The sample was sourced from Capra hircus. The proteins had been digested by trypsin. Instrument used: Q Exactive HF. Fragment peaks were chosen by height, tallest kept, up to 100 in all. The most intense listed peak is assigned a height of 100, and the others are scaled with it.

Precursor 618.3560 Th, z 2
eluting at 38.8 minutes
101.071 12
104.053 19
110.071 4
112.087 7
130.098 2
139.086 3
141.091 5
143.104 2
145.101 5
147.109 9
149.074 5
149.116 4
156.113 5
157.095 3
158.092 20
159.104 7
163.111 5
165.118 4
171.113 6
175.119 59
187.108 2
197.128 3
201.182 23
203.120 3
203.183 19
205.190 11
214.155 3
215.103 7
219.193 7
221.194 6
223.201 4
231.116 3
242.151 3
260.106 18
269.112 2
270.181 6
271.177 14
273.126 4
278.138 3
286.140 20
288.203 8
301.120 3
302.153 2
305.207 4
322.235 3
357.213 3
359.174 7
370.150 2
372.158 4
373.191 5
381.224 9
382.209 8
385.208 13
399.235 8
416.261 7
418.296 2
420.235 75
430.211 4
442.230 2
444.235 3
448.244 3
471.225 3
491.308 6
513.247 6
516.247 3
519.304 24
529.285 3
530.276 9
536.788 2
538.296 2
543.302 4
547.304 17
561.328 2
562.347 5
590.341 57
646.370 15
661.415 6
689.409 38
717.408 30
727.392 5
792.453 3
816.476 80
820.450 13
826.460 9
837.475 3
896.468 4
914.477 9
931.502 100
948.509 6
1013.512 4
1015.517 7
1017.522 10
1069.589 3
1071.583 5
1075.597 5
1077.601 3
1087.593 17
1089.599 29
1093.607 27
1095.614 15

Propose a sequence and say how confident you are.
(itraq8)-DVAVMQLR (confidence 0.99)

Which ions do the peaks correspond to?
b6-NH3 at 931.50, y7 at 816.48, b1 at 420.24, y1 at 175.12, b3 at 590.34, b4 at 689.41, y6 at 717.41, b2 at 519.30, y1-NH3 at 158.09, imm(M) at 104.05, int MQ at 260.11, y4 at 547.30, y5 at 646.37, y2-NH3 at 271.18, b5 at 820.45, imm(Q) at 101.07, y4-NH3 at 530.28, y2 at 288.20, y3-NH3 at 399.24, imm(R-NH3) at 112.09, int VMQ at 359.17, y3 at 416.26, b6 at 948.51, a2 at 491.31, int VAV at 270.18, int VA at 171.11, a4 at 661.42, a3 at 562.35, int MQL at 373.19, int AVMQ at 430.21, int QL-CO at 214.16, int QL at 242.15, int VM-CO at 203.12, int VM at 231.12, a5 at 792.45, int AVM at 302.15

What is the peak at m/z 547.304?
Ion y4 is the peak at m/z 547.304: the last 4 residues (MQLR), charge 1+.